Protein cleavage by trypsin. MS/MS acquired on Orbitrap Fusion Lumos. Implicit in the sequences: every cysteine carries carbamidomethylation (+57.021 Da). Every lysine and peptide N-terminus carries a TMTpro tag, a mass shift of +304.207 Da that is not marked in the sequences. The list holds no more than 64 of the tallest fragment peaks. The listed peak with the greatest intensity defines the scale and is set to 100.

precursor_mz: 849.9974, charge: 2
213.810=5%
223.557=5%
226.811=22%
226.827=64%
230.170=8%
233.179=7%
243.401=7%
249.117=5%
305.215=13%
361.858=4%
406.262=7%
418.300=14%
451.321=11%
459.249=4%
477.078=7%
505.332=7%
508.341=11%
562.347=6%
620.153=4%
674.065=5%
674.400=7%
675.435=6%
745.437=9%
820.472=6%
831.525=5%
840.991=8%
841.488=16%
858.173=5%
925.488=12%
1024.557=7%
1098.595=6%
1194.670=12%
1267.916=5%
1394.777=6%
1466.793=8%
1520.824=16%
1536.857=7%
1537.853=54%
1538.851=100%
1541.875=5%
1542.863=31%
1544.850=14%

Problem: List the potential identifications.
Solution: TVGLVGESGSGK
Confidence: confident
Other possibilities: none

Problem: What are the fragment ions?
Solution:
  305.215 tag ion
  406.262 b1
  451.321 y1
  505.332 b2
  508.341 y2
  562.347 b3
  675.435 b4
  831.525 b6
  840.991 precursor-H2O++
  841.488 precursor-NH3++
  925.488 y7
  1024.557 y8
  1194.670 y10

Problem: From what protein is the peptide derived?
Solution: ABC-type dipeptide transport system, ATPase component (dppD, Q6MNM5), residues 38 to 49.